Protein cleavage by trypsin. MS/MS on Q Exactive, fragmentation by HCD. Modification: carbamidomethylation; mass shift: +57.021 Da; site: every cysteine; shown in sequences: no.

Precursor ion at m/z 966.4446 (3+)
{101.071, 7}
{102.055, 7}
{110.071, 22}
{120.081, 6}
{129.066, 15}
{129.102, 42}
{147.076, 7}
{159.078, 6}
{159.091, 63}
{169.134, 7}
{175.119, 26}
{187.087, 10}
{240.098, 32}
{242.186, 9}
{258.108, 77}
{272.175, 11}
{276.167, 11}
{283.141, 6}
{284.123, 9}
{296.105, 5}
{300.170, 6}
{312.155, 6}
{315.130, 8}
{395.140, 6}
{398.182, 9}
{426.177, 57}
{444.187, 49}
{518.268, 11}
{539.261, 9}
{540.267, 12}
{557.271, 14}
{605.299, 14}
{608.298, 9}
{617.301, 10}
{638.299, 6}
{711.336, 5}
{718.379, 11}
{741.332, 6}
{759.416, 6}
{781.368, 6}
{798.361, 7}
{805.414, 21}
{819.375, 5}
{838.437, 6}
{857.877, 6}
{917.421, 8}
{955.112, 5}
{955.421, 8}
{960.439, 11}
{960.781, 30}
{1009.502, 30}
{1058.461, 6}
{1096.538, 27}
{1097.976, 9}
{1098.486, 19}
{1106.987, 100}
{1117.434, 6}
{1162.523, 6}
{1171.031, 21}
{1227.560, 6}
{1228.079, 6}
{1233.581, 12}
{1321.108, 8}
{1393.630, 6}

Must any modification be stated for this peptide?
None to report.

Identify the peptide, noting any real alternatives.
EQWLKPGESQSFSCHSGFSLSGSAQR
Confidence: 0.99

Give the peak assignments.
175.119 y1 | 518.268 y5 | 605.299 y6 | 718.379 y7 | 805.414 y8 | 1009.502 y10 | 1096.538 y11 | 617.301 y12(2+) | 1393.630 y13 | 857.877 y16(2+) | 1058.461 y20(2+) | 1106.987 y21(2+) | 1171.031 y22(2+) | 258.108 b2 | 444.187 b3 | 557.271 b4 | 608.298 y12-H2O(2+) | 1097.976 y21-H2O(2+) | 1162.523 y22-NH3(2+) | 240.098 b2-H2O | 426.177 b3-H2O | 539.261 b4-H2O | 102.055 a1 | 960.439 precursor-H2O(3+) | 960.781 precursor-NH3(3+) | 242.186 LK internal | 272.175 WL-CO internal | 284.123 PGE internal | 300.170 WL internal | 395.140 FSC internal | 101.071 imm(Q) | 110.071 imm(H) | 120.081 imm(F) | 159.091 imm(W) | 1098.486 y21-H2O(2+) 13C